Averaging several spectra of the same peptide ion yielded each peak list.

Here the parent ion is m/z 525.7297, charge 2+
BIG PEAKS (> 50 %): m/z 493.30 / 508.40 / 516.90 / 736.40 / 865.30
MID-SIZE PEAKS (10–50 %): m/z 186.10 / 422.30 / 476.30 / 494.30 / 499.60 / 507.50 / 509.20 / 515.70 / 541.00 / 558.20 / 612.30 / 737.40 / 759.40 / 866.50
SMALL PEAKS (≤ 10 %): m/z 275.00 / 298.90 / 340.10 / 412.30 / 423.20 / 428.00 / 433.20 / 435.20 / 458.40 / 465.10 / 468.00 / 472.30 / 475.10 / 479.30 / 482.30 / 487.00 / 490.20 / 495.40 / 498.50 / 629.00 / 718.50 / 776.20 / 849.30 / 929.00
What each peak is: 275.00 y2 +QK, 422.30 y3 +M(ox), 493.30 y4 +A, 736.40 y6 +NE, 865.30 y7 +E, 433.20 y7++, 186.10 b2 +NA, 558.20 b5 +ENE, 776.20 b7 +AM(ox), 476.30 y4-NH3, 718.50 y6-H2O, 412.30 b4-NH3, 612.30 b6-NH3, 759.40 b7-NH3, 516.90 precursor-H2O++, 423.20 y3 isotope, 494.30 y4 isotope, 737.40 y6 isotope
Ranking: {"NAENEAM(ox)QK": "confident, 99%"}
Share of listed intensity explained: 62%; Protein's organism: Schizosaccharomyces pombe; Order taken from the database: N1-A2, N4-E5, Q8-K9

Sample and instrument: Origin (species): Schizosaccharomyces pombe. The peptide ions were fragmented by CID. Expect fragment mass errors of up to 0.5 m/z.